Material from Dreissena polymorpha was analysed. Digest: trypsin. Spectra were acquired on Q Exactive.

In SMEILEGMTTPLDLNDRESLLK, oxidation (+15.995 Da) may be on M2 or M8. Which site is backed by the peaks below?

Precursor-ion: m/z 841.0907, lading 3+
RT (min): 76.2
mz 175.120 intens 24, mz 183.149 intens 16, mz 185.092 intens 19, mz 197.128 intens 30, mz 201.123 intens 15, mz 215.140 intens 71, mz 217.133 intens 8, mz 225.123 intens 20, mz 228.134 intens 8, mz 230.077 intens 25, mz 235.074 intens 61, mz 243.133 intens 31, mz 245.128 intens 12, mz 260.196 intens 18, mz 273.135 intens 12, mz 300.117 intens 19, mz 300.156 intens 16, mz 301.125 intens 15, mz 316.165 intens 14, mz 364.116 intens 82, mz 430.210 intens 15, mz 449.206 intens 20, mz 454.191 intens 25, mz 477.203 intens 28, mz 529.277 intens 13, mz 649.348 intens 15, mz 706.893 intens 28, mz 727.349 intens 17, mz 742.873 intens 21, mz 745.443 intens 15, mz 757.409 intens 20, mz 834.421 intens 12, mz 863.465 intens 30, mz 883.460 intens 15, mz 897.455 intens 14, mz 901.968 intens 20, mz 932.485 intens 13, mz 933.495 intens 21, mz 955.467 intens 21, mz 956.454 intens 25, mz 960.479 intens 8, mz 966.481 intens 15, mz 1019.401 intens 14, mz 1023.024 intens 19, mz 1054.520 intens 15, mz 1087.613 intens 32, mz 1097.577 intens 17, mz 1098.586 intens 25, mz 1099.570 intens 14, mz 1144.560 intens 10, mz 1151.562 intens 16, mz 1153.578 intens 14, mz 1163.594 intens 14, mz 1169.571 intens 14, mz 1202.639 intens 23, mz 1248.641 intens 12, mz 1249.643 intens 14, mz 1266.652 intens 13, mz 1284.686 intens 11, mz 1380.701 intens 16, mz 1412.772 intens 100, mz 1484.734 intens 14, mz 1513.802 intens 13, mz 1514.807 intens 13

The modification is located at M2, i.e. SM[+15.9949]EILEGMTTPLDLNDRESLLK. Localization to M2 is in line with b2 at 235.074, b3 at 364.116 and b4 at 477.203; localization to M8 is not.

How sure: very high, 99%
Interpreted peaks: 235.074: b2, 260.196: y2, 300.117: b3-64, 300.156: internal LEG, 364.116: b3, 449.206: a4, 477.203: b4, 649.348: y11-18^2+, 706.893: y12^2+, 745.443: y6, 757.409: y13^2+, 901.968: y16^2+, 966.481: y17^2+, 1023.024: y18^2+, 1087.613: y9, 1202.639: y10, 1412.772: y12, 1513.802: y13, 1514.807: y13 13C